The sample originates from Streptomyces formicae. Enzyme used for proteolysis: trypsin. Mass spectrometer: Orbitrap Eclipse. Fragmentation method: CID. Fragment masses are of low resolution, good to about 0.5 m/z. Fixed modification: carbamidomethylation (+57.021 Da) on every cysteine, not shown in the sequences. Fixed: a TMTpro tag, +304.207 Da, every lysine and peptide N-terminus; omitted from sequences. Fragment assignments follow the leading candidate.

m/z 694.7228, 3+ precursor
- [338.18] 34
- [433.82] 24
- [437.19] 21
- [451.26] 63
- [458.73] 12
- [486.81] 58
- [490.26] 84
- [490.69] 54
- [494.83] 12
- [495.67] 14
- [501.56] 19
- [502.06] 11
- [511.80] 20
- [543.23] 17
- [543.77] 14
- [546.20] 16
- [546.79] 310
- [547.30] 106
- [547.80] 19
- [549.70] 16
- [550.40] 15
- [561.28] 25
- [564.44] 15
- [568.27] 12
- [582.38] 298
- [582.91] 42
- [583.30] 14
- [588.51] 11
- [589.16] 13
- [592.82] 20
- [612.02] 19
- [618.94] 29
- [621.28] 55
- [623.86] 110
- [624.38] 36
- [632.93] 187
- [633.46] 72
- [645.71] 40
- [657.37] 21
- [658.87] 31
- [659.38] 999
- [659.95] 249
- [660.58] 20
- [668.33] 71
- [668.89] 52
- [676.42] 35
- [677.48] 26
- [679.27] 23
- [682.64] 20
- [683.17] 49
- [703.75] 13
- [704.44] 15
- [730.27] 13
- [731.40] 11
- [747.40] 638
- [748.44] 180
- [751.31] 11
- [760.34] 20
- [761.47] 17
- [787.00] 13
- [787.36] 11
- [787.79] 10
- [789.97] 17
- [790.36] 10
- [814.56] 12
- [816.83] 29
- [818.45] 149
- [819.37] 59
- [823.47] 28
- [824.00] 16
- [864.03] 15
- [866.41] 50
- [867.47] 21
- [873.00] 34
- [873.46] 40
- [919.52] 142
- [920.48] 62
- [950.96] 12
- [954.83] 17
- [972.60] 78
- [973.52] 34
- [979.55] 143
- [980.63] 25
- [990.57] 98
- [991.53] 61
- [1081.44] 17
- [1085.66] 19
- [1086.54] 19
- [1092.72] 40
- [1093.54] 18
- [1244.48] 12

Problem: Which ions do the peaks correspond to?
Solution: 338.18 -> y_2, 437.19 -> y_3, 451.26 -> y_8-H2O^2, 486.81 -> y_9-H2O^2, 490.26 -> b_6^2, 546.79 -> b_7^2, 582.38 -> b_8^2, 623.86 -> b_9-H2O^2, 632.93 -> b_9^2, 657.37 -> y_12-H2O^2, 659.38 -> b_10-H2O^2, 668.33 -> b_10^2, 747.40 -> y_6, 748.44 -> y_6 iso1, 818.45 -> y_7, 819.37 -> y_7 iso1, 823.47 -> b_13^2, 866.41 -> b_5, 867.47 -> b_5 iso1, 873.00 -> b_14^2, 919.52 -> y_8, 920.48 -> y_8 iso1, 979.55 -> b_6, 980.63 -> b_6 iso1, 990.57 -> y_9, 991.53 -> y_9 iso1, 1092.72 -> b_7, 1093.54 -> b_7 iso1

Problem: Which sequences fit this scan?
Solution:
1. EFGLDLIATAPNVVYR (secure)